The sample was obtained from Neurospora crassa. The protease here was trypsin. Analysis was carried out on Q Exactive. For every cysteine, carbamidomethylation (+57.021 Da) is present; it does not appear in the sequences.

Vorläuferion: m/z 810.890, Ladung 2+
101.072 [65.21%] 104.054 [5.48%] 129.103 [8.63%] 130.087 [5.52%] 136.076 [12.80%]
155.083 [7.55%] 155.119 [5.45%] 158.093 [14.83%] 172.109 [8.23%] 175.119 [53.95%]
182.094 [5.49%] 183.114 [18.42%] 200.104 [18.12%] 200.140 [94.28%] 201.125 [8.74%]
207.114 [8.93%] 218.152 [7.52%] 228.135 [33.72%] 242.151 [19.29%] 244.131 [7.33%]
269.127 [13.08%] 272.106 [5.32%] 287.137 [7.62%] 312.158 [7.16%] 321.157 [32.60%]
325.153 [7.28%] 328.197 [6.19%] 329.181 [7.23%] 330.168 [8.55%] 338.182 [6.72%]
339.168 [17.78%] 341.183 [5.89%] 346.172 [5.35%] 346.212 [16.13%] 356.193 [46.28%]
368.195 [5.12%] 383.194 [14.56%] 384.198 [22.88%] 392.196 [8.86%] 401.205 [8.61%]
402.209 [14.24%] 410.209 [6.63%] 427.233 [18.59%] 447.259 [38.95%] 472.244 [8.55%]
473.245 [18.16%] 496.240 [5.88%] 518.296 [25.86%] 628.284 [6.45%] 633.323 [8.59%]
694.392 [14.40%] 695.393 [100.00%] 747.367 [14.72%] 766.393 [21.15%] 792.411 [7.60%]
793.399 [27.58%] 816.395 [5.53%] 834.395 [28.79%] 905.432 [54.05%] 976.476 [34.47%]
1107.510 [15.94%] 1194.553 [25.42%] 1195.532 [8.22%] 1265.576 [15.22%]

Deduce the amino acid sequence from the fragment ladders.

The precursor is at m/z 810.890, its charge is 2+, and its neutral mass is 1619.765 Da.

y ladder, starting at 19.018 for water plus a proton, read from the C-terminus:
y2 218.152: +199.134 = a gap that may be A + K (this step gives no order)
y3 346.212: +128.060 = Q
y4 447.259: +101.047 = T
y5 518.296: +71.037 = A
y6 633.323: +115.027 = D
y7 747.367: +114.044 = N
y8 834.395: +87.028 = S
y9 905.432: +71.037 = A
y10 976.476: +71.044 = A
y11 1107.510: +131.034 = M
y12 1194.553: +87.043 = S
y13 1265.576: +71.023 = A
Last y -> MH+ (whole peptide): 355.20 = unidentified residues

b fragments, read from the N-terminus, starting with one proton (1.007):
b2 228.135: +227.128 = a gap that may be A + R, or L/I + N, or Q + V (this step gives no order)
b3 356.193: +128.058 = Q
b4 427.233: +71.040 = A

From these steps alone: <227.128>QASMAASNDATQ<199.134>.

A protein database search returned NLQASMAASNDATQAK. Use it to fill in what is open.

227.128 = NL (calculated 227.127)
199.134 = AK (calculated 199.132)
Peptide mass: 1619.757 Da (calculated).

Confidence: near certain
Ion assignments: 101.072 [imm Q]; 104.054 [imm M]; 129.103 [y(1)-H2O]; 130.087 [y(1)-NH3]; 172.109 [int. QA-CO]; 200.104 [int. QA]; 200.140 [a(2)]; 201.125 [y(2)-NH3]; 218.152 [y(2)]; 228.135 [b(2)]; 242.151 [int. LQ]; 269.127 [int. QAS-H2O]; 287.137 [int. QAS]; 328.197 [a(3)]; 329.181 [y(3)-NH3]; 338.182 [b(3)-H2O]; 339.168 [b(3)-NH3]; 346.212 [y(3)]; 356.193 [b(3)]; 410.209 [b(4)-NH3]; 427.233 [b(4)]; 447.259 [y(4)]; 518.296 [y(5)]; 628.284 [b(6)-NH3]; 633.323 [y(6)]; 747.367 [y(7)]; 816.395 [y(8)-H2O]; 834.395 [y(8)]; 905.432 [y(9)]; 976.476 [y(10)]; 1107.510 [y(11)]; 1194.553 [y(12)]; 1265.576 [y(13)]